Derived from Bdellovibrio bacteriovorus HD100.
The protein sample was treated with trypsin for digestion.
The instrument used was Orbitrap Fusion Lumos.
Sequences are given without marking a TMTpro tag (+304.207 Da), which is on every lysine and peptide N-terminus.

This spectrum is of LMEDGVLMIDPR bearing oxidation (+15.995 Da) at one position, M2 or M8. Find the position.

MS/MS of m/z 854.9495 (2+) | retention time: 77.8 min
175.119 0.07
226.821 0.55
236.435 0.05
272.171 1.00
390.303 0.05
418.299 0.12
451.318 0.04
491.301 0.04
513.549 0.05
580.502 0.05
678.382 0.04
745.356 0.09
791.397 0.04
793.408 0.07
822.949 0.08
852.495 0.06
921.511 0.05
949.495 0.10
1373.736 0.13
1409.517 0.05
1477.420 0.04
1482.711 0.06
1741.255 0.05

LMEDGVLM[Oxidation]IDPR, modified at M8. Fits M8, not M2: b3 at 678.382, b4 at 793.408 and b6 at 949.495.

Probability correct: 99%
Interpreted peaks: 272.171 is y2, 1373.736 is b10-64, 418.299 is b1, 949.495 is b6, 822.949 is precursor-64^2+, 793.408 is b4, 175.119 is y1, 852.495 is y8-64, 390.303 is a1, 678.382 is b3